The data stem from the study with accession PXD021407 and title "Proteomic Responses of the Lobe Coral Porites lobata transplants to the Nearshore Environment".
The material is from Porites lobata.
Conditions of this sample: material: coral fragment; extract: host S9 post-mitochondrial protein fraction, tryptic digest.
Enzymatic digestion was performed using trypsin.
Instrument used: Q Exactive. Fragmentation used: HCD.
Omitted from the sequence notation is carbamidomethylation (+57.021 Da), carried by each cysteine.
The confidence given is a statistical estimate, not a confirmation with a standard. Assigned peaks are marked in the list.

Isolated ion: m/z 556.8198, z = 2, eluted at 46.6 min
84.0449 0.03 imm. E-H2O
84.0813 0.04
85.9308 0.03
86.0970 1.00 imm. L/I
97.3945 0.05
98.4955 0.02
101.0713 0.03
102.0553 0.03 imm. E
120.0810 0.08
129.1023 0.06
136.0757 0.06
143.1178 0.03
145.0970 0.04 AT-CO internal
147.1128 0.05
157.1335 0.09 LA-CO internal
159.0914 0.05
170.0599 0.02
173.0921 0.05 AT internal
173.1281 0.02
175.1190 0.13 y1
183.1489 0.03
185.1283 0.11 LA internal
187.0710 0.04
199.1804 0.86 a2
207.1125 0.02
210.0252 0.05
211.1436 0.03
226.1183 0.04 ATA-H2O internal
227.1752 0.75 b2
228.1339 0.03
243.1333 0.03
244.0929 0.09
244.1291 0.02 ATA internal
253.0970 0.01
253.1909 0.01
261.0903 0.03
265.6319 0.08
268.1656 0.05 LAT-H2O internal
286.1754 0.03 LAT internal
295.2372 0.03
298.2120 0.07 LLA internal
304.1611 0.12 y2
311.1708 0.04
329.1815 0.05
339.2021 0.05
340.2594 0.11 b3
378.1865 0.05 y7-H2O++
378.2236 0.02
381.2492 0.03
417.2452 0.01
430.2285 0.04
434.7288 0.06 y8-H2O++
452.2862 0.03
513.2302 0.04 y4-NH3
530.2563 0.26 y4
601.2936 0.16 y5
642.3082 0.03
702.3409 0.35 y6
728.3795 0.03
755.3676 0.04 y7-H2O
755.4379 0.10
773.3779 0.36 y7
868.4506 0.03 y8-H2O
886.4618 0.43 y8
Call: LLLATAPEER (secure)
PTMs: none
Elemental formula: C49H85N13O16
Mass error: +1.2 ppm
Share of listed intensity explained: 79%
Protein: UTP--glucose-1-phosphate uridylyltransferase (PLOB_00046257, A0ABN8PSH4)
Residues: 57-66
Protein's organism: Porites lobata
Neutral mass: 1111.625 Da